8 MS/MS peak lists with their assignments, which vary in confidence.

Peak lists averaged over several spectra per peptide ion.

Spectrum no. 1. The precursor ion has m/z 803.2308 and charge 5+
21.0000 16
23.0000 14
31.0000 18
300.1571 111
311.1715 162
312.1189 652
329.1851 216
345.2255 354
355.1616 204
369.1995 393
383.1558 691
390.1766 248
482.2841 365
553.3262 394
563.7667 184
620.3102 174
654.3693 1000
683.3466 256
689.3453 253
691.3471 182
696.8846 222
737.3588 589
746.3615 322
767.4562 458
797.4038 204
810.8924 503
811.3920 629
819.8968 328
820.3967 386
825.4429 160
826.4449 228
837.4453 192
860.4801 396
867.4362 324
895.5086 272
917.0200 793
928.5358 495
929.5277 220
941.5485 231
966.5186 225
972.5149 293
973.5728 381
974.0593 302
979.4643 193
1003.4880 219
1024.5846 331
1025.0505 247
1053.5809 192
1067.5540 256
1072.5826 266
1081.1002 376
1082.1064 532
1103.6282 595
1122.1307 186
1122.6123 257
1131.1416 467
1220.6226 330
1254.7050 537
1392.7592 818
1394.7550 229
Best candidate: QEAALGAGAAHSEALNFIVN[Deamidated]TILAQKPELSAQLTAIGHR
Probability correct: 0.75
Runners-up: QEAALGAGAAHSEALN[Deamidated]FIVNTILAQKPELSAQLTAIGHR [0.15]
The doubt is over which residue is modified.
Peaks accounted for under the best match: 654.3693: y_6 | 1392.7592: y_13 | 917.0200: y_17^2+ | 383.1558: b_4-17 | 312.1189: b_3-17 | 811.3920: b_17-17^2+ | 737.3588: b_16-18^2+ | 810.8924: b_17-18^2+ | 1131.1416: y_21^2+ | 767.4562: y_7 | 860.4801: y_16^2+ | 553.3262: y_5 | 369.1995: y_3 | 820.3967: b_17^2+ M+1 | 973.5728: y_18^2+ | 482.2841: y_4 | 819.8968: b_17^2+ | 867.4362: b_18-18^2+ | 746.3615: b_16^2+ | 974.0593: y_18^2+ M+1 | 895.5086: y_8 | 1072.5826: y_20-18^2+ | 1122.6123: y_21-17^2+ | 689.3453: b_15^2+ | 696.8846: y_13^2+ | 1053.5809: y_10 | 1122.1307: y_21-18^2+

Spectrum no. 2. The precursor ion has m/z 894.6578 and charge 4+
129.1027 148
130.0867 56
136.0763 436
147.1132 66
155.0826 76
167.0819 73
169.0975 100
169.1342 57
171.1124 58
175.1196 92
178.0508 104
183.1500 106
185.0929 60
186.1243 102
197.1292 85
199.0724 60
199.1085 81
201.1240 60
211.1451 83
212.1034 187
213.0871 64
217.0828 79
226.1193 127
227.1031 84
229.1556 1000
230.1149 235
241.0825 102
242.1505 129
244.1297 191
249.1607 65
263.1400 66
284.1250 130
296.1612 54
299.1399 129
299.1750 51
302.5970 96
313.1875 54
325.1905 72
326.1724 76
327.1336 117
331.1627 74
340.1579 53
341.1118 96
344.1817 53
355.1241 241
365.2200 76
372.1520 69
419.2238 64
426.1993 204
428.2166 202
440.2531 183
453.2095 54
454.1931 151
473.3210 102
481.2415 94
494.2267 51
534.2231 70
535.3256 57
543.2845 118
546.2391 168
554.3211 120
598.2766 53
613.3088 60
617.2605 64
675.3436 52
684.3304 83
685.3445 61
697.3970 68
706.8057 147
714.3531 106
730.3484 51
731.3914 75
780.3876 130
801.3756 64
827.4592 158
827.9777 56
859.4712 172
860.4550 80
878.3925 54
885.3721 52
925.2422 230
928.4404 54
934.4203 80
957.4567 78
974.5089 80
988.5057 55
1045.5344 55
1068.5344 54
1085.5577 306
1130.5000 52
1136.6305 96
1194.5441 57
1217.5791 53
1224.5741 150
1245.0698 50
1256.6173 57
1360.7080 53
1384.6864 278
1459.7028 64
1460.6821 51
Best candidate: Q[Gln->pyro-Glu]ENVYYYITTLNENYHM[Oxidation]PAM[Oxidation]PEGAEEGIRK
Probability correct: 0.90
Peaks accounted for: 136.0763: immonium Y | 1085.5577: y_10 | 355.1241: b_3 | 426.1993: a_4 | 859.4712: y_8 | 454.1931: b_4 | 129.1027: y_1-18 | 284.1250: internal PEG | 543.2845: y_10^2+ | 327.1336: a_3 | 473.3210: y_4 | 241.0825: b_2 | 147.1132: y_1 | 213.0871: a_2 | 617.2605: b_5 | 130.0867: y_1-17 | 988.5057: y_9 | 1068.5344: y_10-17

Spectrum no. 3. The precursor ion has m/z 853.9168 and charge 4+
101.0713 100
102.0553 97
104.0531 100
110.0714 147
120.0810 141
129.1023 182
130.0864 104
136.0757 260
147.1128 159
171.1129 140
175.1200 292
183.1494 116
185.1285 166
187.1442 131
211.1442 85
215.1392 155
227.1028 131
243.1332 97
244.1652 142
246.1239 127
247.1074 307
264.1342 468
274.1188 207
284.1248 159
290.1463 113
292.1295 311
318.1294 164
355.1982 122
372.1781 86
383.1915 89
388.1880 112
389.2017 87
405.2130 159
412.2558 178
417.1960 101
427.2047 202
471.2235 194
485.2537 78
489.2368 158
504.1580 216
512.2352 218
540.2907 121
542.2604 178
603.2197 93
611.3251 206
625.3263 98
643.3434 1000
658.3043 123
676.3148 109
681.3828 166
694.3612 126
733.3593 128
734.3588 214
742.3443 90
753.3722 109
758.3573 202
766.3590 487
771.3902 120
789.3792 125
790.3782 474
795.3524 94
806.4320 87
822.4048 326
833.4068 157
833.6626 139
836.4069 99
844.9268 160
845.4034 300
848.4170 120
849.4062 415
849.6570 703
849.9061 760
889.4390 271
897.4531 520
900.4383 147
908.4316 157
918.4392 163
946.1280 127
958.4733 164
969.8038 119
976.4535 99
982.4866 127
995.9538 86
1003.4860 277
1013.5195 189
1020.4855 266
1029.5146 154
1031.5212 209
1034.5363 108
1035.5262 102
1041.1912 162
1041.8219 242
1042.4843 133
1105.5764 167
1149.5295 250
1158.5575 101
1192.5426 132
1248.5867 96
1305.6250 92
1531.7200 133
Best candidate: QYITALNIIHYMHDKYSYEASLM[Oxidation]ALHDR
Probability correct: 0.99
Peaks accounted for: 849.9061: precursor-17^4+ M+1 | 849.6570: precursor-17^4+ | 264.1342: a_2 | 849.4062: precursor-18^4+ | 292.1295: b_2 | 175.1200: y_1 | 1003.4860: y_25^3+ | 136.0757: immonium Y | 512.2352: internal MHDK | 274.1188: b_2-18 | 611.3251: y_5 | 758.3573: y_6 | 427.2047: y_3 | 471.2235: y_8-17^2+ | 412.2558: internal ALNI | 542.2604: internal KYSY | 958.4733: y_8 | 1041.1912: y_26^3+ | 405.2130: b_3 | 489.2368: b_4-17 | 908.4316: y_22^3+ | 1029.5146: y_9 | 110.0714: immonium H | 946.1280: y_23^3+ | 694.3612: y_6-64 | 540.2907: y_4 | 848.4170: b_14-18^2+ | 969.8038: y_24^3+ | 290.1463: y_2 | 388.1880: b_3-17 | 1158.5575: y_10 | 101.0713: a_1 | 104.0531: immonium M | 976.4535: y_16^2+ | 102.0553: immonium E | 1248.5867: y_20^2+

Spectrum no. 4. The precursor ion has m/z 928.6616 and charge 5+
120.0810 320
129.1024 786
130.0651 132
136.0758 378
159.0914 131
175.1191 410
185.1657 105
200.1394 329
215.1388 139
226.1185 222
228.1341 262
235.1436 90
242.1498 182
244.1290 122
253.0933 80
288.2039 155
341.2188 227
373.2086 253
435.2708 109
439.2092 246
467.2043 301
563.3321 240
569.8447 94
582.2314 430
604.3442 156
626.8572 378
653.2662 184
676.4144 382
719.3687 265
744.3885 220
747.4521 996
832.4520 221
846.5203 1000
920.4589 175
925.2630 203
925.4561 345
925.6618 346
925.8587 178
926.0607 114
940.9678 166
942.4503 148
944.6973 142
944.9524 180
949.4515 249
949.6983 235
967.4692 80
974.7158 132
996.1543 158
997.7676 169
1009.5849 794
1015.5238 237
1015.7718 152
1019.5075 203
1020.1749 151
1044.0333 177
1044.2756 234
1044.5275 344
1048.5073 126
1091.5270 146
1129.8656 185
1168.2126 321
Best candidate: Q[Gln->pyro-Glu]AFHDASFMLRPAHQQQVADILRDPEASEN[Deamidated]DKYVALQFLR
Probability correct: 0.90
Peaks accounted for: 846.5203: y_7 | 747.4521: y_6 | 1009.5849: y_8 | 582.2314: b_5 | 175.1191: y_1 | 676.4144: y_5 | 136.0758: immonium Y | 626.8572: y_10^2+ | 925.6618: precursor-17^5+ M+2 | 925.4561: precursor-17^5+ M+1 | 200.1394: internal QV-28 | 1168.2126: b_31^3+ | 120.0810: immonium F | 467.2043: b_4 | 228.1341: internal QV | 439.2092: a_4 | 563.3321: y_4 | 925.2630: precursor-17^5+ | 1019.5075: b_27^3+ | 1129.8656: b_30^3+ | 653.2662: b_6 | 242.1498: internal LQ | 925.8587: precursor-17^5+ M+3 | 920.4589: b_24^3+ | 940.9678: y_16^2+ | 288.2039: y_2 | 1091.5270: b_29^3+ | 1048.5073: b_28^3+ | 244.1290: internal DK | 435.2708: y_3 | 253.0933: internal HD

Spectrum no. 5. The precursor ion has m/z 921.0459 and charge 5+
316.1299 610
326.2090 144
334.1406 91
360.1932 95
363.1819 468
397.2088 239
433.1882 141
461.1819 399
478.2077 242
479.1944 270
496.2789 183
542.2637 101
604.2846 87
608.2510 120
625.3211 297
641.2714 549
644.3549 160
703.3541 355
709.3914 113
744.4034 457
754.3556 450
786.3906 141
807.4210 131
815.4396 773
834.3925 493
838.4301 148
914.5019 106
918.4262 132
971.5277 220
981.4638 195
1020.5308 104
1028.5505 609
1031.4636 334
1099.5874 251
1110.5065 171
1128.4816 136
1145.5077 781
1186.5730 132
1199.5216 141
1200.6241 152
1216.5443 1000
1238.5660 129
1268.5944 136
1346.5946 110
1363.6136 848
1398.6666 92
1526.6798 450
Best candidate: QRGDFVMFEGAQGTLLDIDHGTYPYVTSSNTTAGGVATGSGLGPR
Probability correct: 0.90
Peaks accounted for: 815.4396: y_9 | 316.1299: internal FEG-18 | 1028.5505: y_12 | 834.3925: b_7 | 744.4034: y_8 | 703.3541: b_6 | 1099.5874: y_13 | 971.5277: y_11 | 981.4638: b_8 | 1110.5065: b_9 | 786.3906: y_18-18^2+ | 1238.5660: b_11 | 914.5019: y_10 | 360.1932: internal PYV | 334.1406: internal FEG | 604.2846: b_5

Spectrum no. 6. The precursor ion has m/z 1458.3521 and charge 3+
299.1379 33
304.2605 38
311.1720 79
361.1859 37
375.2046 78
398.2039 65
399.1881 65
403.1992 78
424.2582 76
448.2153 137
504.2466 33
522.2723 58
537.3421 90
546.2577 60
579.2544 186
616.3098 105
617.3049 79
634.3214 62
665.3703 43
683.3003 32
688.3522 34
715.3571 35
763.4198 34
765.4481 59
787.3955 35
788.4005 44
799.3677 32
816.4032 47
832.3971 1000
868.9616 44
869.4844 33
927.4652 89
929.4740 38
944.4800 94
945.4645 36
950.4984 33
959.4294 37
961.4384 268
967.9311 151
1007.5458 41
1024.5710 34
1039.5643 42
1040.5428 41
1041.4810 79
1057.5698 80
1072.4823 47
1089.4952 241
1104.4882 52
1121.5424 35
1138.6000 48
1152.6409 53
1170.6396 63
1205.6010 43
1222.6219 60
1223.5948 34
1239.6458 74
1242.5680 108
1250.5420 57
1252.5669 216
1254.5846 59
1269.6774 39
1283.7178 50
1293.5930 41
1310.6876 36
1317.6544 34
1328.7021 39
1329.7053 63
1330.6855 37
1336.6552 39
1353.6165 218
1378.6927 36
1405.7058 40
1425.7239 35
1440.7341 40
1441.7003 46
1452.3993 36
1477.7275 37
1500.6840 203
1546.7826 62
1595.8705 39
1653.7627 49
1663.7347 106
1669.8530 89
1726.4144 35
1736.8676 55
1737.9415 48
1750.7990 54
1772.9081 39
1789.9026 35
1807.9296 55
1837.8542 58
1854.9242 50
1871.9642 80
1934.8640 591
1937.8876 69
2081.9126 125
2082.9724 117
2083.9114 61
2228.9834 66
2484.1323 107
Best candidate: QTSVFAPNVLILDQN[Deamidated]M[Oxidation]TPSAFFPSSYFTYQEPGVMSADR
Probability correct: 0.99
Peaks accounted for: 832.3971: y_8 | 1934.8640: y_17 | 961.4384: y_9 | 1089.4952: y_10 | 1353.6165: y_12 | 1252.5669: y_11 | 1500.6840: y_13 | 579.2544: y_5 | 967.9311: y_17^2+ | 448.2153: y_4 | 2081.9126: y_18 | 1242.5680: y_22^2+ | 2484.1323: y_22 | 1663.7347: y_14 | 616.3098: b_6-18 | 944.4800: b_9 | 537.3421: internal PNVLI | 927.4652: b_9-17 | 1057.5698: b_10 | 1871.9642: b_17-18 | 311.1720: internal PNV | 617.3049: b_6-17 | 1041.4810: y_18^2+ | 403.1992: internal PSAF | 424.2582: internal PNVL | 2228.9834: y_19 | 399.1881: b_4-17 | 398.2039: b_4-18 | 1170.6396: b_11 | 634.3214: b_6 | 546.2577: b_5-17 | 1837.8542: y_16 | 1750.7990: y_15 | 1152.6409: b_11-18 | 1283.7178: b_12 | 1072.4823: y_10-17 | 1039.5643: b_10-18 | 1040.5428: b_10-17 | 361.1859: y_3 | 959.4294: y_17-17^2+ | 299.1379: b_3-18 | 683.3003: internal PSSYFT

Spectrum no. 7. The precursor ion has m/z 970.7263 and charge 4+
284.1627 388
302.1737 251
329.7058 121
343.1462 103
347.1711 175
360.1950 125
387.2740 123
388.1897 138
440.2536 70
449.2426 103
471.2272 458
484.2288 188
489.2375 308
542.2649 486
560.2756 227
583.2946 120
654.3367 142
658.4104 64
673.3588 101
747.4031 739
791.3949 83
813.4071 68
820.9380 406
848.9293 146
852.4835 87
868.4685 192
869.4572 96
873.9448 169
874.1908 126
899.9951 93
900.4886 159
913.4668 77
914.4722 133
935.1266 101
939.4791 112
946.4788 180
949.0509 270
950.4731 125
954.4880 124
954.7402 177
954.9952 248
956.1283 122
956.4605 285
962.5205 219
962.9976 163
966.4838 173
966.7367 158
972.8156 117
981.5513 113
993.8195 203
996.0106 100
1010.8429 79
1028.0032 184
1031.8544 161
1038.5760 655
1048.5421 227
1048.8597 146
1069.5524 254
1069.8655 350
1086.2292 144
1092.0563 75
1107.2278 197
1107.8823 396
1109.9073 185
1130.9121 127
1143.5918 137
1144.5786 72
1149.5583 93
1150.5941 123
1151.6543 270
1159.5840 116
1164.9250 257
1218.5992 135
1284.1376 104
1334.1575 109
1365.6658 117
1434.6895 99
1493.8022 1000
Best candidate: Q[Gln->pyro-Glu]YITALN[Deamidated]IIHYMHDKYSYEASLM[Oxidation]ALHDRDVIR
Probability correct: 0.90
Peaks accounted for: 542.2649: b_5-18 | 471.2272: b_4-18 | 1069.8655: y_26^3+ | 489.2375: b_4 | 956.4605: y_23^3+ M+1 | 1164.9250: y_29^3+ | 954.9952: precursor-64^4+ M+1 | 560.2756: b_5 | 993.8195: y_24^3+ | 1028.0032: y_17^2+ | 946.4788: y_16^2+ | 954.7402: precursor-64^4+ | 966.4838: precursor-17^4+ | 873.9448: y_29^4+ | 966.7367: precursor-17^4+ M+1 | 388.1897: b_3 | 914.4722: y_16-64^2+ | 874.1908: y_29^4+ M+1 | 360.1950: a_3 | 387.2740: y_3 | 956.1283: y_23^3+ | 329.7058: y_5^2+ | 449.2426: internal YITA | 673.3588: b_6 | 996.0106: y_17-64^2+ | 1149.5583: y_19^2+ | 913.4668: b_15^2+ | 1092.0563: y_18^2+ | 658.4104: y_5

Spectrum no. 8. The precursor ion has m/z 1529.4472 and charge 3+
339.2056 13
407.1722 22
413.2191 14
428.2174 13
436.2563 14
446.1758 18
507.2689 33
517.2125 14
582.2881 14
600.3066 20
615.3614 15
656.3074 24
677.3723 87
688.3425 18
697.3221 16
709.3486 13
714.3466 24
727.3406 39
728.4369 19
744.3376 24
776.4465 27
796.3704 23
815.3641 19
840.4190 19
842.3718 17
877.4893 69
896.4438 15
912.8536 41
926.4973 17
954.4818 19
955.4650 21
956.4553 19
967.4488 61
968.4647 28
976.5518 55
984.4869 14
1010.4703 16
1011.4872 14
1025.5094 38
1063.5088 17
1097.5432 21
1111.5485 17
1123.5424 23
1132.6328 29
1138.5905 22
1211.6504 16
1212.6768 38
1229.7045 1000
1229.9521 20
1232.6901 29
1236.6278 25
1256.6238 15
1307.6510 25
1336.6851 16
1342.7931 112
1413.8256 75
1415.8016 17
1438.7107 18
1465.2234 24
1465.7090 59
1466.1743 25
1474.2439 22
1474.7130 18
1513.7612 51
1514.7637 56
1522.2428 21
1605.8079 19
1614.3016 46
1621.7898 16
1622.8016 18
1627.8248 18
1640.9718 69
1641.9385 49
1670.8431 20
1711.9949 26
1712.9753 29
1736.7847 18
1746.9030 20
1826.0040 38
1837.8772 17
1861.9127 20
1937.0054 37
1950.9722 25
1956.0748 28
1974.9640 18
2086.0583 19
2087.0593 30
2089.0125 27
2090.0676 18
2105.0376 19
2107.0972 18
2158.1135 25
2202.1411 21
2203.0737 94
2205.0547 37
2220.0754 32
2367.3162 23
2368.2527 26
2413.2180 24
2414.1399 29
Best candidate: Q[Gln->pyro-Glu]GVVTDNGNVILDVHGMEILDPIAM[Oxidation]ENAIN[Deamidated]AIPGVVTVGLFANR
Probability correct: 0.55
Runners-up: Q[Gln->pyro-Glu]GVVTDNGNVILDVHGMEILDPIAM[Oxidation]EN[Deamidated]AINAIPGVVTVGLFANR [0.35]
The doubt is over which residue is modified.
Peaks accounted for under the best match: 1229.7045: y_12 | 1342.7931: y_13 | 2203.0737: b_21 | 677.3723: y_6 | 1413.8256: y_14 | 877.4893: y_8 | 967.4488: b_10 | 976.5518: y_9 | 1641.9385: y_16 | 1614.3016: b_31-17^2+ | 1212.6768: y_12-17 | 1937.0054: y_37-17^2+ | 507.2689: y_4 | 2087.0593: y_20-17 M+1 | 1132.6328: y_11 | 1712.9753: y_17 | 1956.0748: y_19 | 968.4647: b_10 M+1 | 776.4465: y_7 | 1307.6510: b_25-17^2+ | 2413.2180: b_23 | 1861.9127: b_18 | 1670.8431: b_32-17^2+ | 2086.0583: y_20-17 | 2105.0376: b_41-18^2+ | 1622.8016: b_31^2+ | 1974.9640: b_19 | 1063.5088: b_11-17 | 697.3221: b_7 | 615.3614: y_12^2+ | 428.2174: internal ENAI | 339.2056: internal AIPG

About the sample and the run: Species: Escherichia coli. Frag. method: HCD.